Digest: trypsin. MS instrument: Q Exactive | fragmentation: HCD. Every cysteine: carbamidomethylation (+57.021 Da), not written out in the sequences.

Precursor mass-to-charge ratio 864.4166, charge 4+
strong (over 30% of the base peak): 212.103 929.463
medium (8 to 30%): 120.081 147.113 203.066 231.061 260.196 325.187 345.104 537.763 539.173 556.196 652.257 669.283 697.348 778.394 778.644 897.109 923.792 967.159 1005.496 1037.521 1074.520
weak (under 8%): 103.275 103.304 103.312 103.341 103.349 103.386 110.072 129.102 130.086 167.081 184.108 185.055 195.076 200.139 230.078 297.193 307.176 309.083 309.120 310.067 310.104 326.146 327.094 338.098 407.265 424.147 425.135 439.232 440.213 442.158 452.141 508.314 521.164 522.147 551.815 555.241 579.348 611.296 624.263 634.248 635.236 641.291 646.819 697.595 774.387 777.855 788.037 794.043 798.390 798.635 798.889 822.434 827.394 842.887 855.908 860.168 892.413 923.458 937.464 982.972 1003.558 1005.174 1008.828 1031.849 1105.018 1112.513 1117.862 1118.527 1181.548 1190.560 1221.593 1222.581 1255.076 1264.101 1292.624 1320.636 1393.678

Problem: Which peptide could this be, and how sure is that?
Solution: DDNPNLPPLVRPEVDVMCTAFHDNEATFLK 0.99

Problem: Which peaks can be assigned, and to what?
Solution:
110.072 immonium H
120.081 immonium F
129.102 y_1-H2O
130.086 y_1-NH3
147.113 y_1
184.108 NP-CO internal
203.066 a_2
212.103 NP internal
230.078 DN internal
231.061 b_2
260.196 y_2
325.187 PNL internal
326.146 NPN internal
327.094 b_3-H2O
345.104 b_3
407.265 y_3
424.147 b_4-H2O
425.135 b_4-NH3
439.232 NPNL internal
442.158 b_4
508.314 y_4
537.763 y_9^2
539.173 b_5-NH3
556.196 b_5
579.348 y_5
611.296 y_10^2
641.291 a_6
646.819 y_11^2
652.257 b_6-NH3
669.283 b_6
697.348 y_12^2
778.394 y_27^4
778.644 y_27^4+i
794.043 y_20^3
822.434 y_7
842.887 y_14^2
860.168 p-NH3^4
892.413 y_15^2
897.109 y_23^3
929.463 y_24^3
937.464 y_8
967.159 y_25^3
1005.174 y_26^3
1037.521 y_27^3
1074.520 y_9
1112.513 y_19^2
1181.548 y_20-H2O^2
1190.560 y_20^2
1221.593 y_10
1292.624 y_11
1393.678 y_12